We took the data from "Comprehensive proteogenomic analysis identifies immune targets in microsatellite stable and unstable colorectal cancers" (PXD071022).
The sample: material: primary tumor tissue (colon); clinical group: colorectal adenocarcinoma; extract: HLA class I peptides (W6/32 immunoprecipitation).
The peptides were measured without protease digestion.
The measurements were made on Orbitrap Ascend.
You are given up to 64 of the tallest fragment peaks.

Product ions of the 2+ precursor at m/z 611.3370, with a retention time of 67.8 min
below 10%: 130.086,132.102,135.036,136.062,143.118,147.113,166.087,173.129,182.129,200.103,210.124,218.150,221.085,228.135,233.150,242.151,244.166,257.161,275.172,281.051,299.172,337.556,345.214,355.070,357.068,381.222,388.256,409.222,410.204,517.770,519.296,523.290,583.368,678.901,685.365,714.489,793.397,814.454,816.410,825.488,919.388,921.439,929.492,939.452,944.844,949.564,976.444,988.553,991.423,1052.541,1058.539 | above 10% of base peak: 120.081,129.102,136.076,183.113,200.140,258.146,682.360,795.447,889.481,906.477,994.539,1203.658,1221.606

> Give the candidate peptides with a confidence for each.
QVAQLYMIQK
Confidence: high, 99%

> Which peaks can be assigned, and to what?
- 129.102: y1-H2O
- 130.086: y1-NH3
- 136.076: imm. Y
- 147.113: y1
- 200.140: a2
- 210.124: b2-H2O
- 228.135: b2
- 257.161: y2-H2O
- 258.146: y2-NH3
- 275.172: y2
- 299.172: b3
- 388.256: y3
- 409.222: b4-H2O
- 410.204: b4-NH3
- 519.296: y4
- 523.290: b5-NH3
- 682.360: y5
- 685.365: b6-H2O
- 795.447: y6
- 816.410: b7-H2O
- 906.477: y7-NH3
- 929.492: b8-H2O
- 994.539: y8
- 1058.539: b9-NH3

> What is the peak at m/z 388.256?
Ion: y3. m/z: 388.256. Corresponds to the last 3 residues (IQK), charge 1+.